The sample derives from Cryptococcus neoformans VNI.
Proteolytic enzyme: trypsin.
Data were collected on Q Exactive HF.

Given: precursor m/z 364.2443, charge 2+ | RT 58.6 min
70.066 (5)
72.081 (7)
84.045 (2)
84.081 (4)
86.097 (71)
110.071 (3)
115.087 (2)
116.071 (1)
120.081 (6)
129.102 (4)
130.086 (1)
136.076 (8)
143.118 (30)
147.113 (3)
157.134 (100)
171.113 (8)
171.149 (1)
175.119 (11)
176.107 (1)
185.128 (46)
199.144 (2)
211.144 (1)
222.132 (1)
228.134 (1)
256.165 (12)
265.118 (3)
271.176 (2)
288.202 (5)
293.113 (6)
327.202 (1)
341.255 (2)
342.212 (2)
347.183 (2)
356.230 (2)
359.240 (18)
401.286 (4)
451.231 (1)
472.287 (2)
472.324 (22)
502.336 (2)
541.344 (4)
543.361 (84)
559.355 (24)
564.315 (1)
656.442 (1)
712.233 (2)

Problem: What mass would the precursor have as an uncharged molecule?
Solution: 726.474 Da, which is the difference m/z − 1.00728 multiplied by 2.

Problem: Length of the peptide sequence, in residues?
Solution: Number of residues: 7.

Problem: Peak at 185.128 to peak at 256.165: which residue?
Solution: For a gap of 71.037, the match is alanine (A), with residue mass 71.037.

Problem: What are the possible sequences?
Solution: ALALAIR
Match probability: 99%

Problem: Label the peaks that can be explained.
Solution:
ion	m/z
immonium L/I	86.10
a2+	157.13
y1+	175.12
b2+	185.13
b3+	256.17
y2-NH3+	271.18
y2+	288.20
y3-NH3+	342.21
y3+	359.24
y4+	472.32
y5+	543.36
y6+	656.44
Apparently also in the isolation window: GLGTLLR [z=2] - b2+ 171.11, b3+ 228.13, y3+ 401.29, y4+ 502.34, y5+ 559.36